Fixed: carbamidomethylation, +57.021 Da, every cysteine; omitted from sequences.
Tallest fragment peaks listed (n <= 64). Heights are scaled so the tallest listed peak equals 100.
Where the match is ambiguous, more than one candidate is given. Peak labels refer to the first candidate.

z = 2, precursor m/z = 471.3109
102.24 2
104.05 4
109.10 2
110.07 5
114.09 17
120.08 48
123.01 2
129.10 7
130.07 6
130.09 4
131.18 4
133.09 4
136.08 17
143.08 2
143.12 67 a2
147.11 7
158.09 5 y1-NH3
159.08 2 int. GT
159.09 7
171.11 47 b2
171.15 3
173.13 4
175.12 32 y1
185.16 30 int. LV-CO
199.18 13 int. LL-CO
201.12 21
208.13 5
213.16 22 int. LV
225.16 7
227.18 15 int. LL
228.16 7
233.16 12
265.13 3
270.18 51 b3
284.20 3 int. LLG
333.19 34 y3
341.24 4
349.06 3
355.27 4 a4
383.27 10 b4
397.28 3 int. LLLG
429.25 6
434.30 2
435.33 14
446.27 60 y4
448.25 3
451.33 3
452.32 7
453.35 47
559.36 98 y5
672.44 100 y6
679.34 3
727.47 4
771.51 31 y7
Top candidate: GLVLLLGTR
Confidence in the match: secure
Modifications: none | Calculated monoisotopic mass: 940.6070 Da | Precursor error: +0.3 ppm | Intensity explained: 68% | Backbone bonds with an ion: 6 of 8 | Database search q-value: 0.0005 | Organism: Trypanosoma brucei | Measured neutral mass: 940.607 Da | Residues whose order the peaks leave open: G1-L2, G7-T8

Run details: The sample derives from Trypanosoma brucei. Sample conditions: material: cells; time: bloodstream form. Protease: trypsin. Instrument | Q Exactive. These are deconvoluted peaks, so an ion of higher charge, the precursor included, can appear at its 1+ m/z.